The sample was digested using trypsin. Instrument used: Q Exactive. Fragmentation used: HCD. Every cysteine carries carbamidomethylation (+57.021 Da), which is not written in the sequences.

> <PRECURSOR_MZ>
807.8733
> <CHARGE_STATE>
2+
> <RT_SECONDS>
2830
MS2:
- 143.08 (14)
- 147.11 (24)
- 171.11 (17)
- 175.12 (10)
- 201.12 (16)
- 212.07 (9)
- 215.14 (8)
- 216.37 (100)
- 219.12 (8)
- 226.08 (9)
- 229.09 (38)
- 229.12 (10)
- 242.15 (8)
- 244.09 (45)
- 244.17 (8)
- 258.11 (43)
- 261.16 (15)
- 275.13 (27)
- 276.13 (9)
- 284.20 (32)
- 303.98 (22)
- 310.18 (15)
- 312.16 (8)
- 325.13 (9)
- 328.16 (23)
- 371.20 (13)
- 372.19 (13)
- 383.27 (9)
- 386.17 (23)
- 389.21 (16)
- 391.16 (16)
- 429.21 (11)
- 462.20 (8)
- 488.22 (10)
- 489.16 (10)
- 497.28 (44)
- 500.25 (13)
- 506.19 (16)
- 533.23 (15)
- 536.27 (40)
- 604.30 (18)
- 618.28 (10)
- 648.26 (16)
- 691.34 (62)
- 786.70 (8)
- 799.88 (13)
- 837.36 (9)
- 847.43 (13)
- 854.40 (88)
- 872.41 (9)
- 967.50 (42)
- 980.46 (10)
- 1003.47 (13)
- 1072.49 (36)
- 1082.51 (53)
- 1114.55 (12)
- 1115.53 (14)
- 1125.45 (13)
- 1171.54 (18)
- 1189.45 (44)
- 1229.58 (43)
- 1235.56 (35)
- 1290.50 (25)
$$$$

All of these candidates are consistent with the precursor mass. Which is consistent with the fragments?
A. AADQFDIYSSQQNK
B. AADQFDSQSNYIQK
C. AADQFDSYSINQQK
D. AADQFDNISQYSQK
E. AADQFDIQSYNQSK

Candidate A: AADQFDIYSSQQNK. For the b and y ions, the match counts are 13 for A, 9 for B, 9 for C, 9 for D and 10 for E.

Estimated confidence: confident, 99%
Peak identities:
  143.08 b2
  147.11 y1
  258.11 b3
  261.16 y2
  386.17 b4
  389.21 y3
  391.16 int DQF
  462.20 int ADQF
  500.25 y4-NH3
  506.19 int DQFD
  533.23 b5
  604.30 y5
  648.26 b6
  691.34 y6
  854.40 y7
  1082.51 y9
  1229.58 y10